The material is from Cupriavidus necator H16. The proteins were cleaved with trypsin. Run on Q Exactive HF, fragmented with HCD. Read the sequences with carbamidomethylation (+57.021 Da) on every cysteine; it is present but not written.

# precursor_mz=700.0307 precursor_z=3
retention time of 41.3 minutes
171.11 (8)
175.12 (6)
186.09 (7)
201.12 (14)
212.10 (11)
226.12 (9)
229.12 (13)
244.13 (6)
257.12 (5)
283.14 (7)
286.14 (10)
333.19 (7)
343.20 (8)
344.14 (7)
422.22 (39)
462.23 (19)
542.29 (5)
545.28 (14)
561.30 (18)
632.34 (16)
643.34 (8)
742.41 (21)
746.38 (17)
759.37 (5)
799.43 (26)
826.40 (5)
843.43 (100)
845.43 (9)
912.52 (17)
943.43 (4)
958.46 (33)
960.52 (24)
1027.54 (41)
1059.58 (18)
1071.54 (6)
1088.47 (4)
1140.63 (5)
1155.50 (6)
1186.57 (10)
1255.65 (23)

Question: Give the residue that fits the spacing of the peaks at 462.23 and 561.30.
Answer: The two peaks differ by 99.07; this matches valine (V), residue mass 99.07.

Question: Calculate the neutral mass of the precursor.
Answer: First m/z − 1.00728, then × 3: 2097.070 Da.

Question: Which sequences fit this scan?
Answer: KLGAGDTVGIDIDPNAVEASR
Chance of being right: 0.99

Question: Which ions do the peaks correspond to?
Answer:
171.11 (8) internal LG
175.12 (6) y1
186.09 (7) internal NA
201.12 (14) internal TV
212.10 (11) internal PN
226.12 (9) ?
229.12 (13) internal ID
244.13 (6) ?
257.12 (5) ?
283.14 (7) internal PNA
286.14 (10) internal GID
333.19 (7) y3
343.20 (8) ?
344.14 (7) internal DID
422.22 (39) y8(2+)
462.23 (19) y4
542.29 (5) b6
545.28 (14) ?
561.30 (18) y5
632.34 (16) y6
643.34 (8) b7
742.41 (21) b8
746.38 (17) y7
759.37 (5) ?
799.43 (26) b9
826.40 (5) y8-17
843.43 (100) y8
845.43 (9) ?
912.52 (17) b10
943.43 (4) ?
958.46 (33) y9
960.52 (24) ?
1027.54 (41) b11
1059.58 (18) ?
1071.54 (6) y10
1088.47 (4) ?
1140.63 (5) b12
1155.50 (6) ?
1186.57 (10) y11
1255.65 (23) b13

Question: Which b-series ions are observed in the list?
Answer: b6, b7, b8, b9, b10, b11, b12 and b13.